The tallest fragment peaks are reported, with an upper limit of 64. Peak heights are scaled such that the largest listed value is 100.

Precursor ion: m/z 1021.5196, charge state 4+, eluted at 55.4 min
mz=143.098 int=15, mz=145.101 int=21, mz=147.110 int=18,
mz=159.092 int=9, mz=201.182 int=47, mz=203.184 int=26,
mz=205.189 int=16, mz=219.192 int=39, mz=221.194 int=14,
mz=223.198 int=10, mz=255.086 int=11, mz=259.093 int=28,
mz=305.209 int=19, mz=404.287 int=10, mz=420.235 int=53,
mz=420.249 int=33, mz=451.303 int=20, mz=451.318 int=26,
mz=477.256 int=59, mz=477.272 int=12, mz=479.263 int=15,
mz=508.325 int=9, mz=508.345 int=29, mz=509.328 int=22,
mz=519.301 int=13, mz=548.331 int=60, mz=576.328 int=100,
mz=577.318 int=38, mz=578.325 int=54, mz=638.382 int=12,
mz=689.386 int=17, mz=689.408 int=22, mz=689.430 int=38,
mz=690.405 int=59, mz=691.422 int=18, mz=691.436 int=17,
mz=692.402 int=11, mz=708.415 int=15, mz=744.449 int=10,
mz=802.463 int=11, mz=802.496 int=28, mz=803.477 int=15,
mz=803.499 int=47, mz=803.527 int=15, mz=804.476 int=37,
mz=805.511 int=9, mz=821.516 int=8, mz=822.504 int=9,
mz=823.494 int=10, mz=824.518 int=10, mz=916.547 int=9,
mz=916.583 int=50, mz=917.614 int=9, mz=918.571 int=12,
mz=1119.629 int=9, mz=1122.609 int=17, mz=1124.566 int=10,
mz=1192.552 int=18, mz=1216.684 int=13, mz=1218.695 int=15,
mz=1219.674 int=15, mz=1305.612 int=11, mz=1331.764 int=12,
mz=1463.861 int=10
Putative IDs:
#1 (itraq8)-VDATEENELAQEYDIQGFPTVYFFIDGVHK(itraq8)	50%
#2 (itraq8)-HC(cam)FGFLRC(cam)GLETITGQLDDFFDDIVQSRK(itraq8)	5%
#3 other	45%
What each peak is, taking the likeliest candidate:
mz=143.098 int=15 ?, mz=145.101 int=21 ?, mz=147.110 int=18 ?,
mz=159.092 int=9 ?, mz=201.182 int=47 ?, mz=203.184 int=26 ?,
mz=205.189 int=16 ?, mz=219.192 int=39 ?, mz=221.194 int=14 ?,
mz=223.198 int=10 ?, mz=255.086 int=11 ?, mz=259.093 int=28 ?,
mz=305.209 int=19 ?, mz=404.287 int=10 b1, mz=420.235 int=53 ?,
mz=420.249 int=33 ?, mz=451.303 int=20 ?, mz=451.318 int=26 y1,
mz=477.256 int=59 ?, mz=477.272 int=12 y9³⁺, mz=479.263 int=15 ?,
mz=508.325 int=9 ?, mz=508.345 int=29 ?, mz=509.328 int=22 ?,
mz=519.301 int=13 b2, mz=548.331 int=60 ?, mz=576.328 int=100 y12³⁺,
mz=577.318 int=38 ?, mz=578.325 int=54 ?, mz=638.382 int=12 ?,
mz=689.386 int=17 ?, mz=689.408 int=22 ?, mz=689.430 int=38 ?,
mz=690.405 int=59 ?, mz=691.422 int=18 ?, mz=691.436 int=17 ?,
mz=692.402 int=11 ?, mz=708.415 int=15 ?, mz=744.449 int=10 ?,
mz=802.463 int=11 ?, mz=802.496 int=28 ?, mz=803.477 int=15 ?,
mz=803.499 int=47 ?, mz=803.527 int=15 ?, mz=804.476 int=37 ?,
mz=805.511 int=9 ?, mz=821.516 int=8 ?, mz=822.504 int=9 ?,
mz=823.494 int=10 ?, mz=824.518 int=10 ?, mz=916.547 int=9 ?,
mz=916.583 int=50 ?, mz=917.614 int=9 ?, mz=918.571 int=12 ?,
mz=1119.629 int=9 y7, mz=1122.609 int=17 ?, mz=1124.566 int=10 ?,
mz=1192.552 int=18 b8, mz=1216.684 int=13 ?, mz=1218.695 int=15 ?,
mz=1219.674 int=15 ?, mz=1305.612 int=11 ?, mz=1331.764 int=12 ?,
mz=1463.861 int=10 ?

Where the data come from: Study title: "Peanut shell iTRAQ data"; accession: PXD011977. The sample was obtained from Arachis hypogaea. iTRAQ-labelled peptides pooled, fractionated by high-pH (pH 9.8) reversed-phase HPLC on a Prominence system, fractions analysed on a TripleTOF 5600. The proteins underwent trypsin digestion. Which instrument? TripleTOF 5600.